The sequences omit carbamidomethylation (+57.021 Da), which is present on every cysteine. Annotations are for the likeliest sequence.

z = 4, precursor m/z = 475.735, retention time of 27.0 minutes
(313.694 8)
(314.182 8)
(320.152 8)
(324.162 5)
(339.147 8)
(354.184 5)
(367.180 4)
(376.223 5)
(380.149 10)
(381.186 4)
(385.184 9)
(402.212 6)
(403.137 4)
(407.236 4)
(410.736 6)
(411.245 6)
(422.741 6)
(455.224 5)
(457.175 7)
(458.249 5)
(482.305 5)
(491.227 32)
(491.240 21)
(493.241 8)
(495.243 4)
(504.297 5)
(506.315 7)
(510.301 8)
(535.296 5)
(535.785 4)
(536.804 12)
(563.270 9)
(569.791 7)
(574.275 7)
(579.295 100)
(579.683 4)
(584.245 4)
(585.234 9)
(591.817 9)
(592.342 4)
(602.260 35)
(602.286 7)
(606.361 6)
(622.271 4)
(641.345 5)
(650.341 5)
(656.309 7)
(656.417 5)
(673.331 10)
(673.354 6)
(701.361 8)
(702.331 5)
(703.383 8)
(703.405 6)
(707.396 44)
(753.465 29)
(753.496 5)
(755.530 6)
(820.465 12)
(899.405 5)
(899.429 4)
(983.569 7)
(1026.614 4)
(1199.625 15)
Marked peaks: 579.295: y5, 707.396: y6, 602.260: b5, 1199.625: y10, 820.465: y7, 380.149: int ESY, 585.234: b5-17, 457.175: b4-17, 410.736: y7^2+, 641.345: y11-17^2+, 899.405: b8-18, 535.785: y9^2+, 584.245: b5-18
Possible peptides:
#1 RSDDQVESYIKPSYGR, 90%
Formula: C81H126N24O29
Calculated mass: 1898.9123 Da
Bond coverage: 6 of 15
Source protein: Uncharacterized protein At5g39570 (At5g39570, Q9FKA5)
Taxon: Arabidopsis thaliana

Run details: The origin of the sample is Arabidopsis thaliana. Sample conditions: material: seedlings; time: 10 days; extract: anti-GFP immunoprecipitation. The sample was digested using trypsin. Instrument and fragmentation method: timsTOF Pro, CID.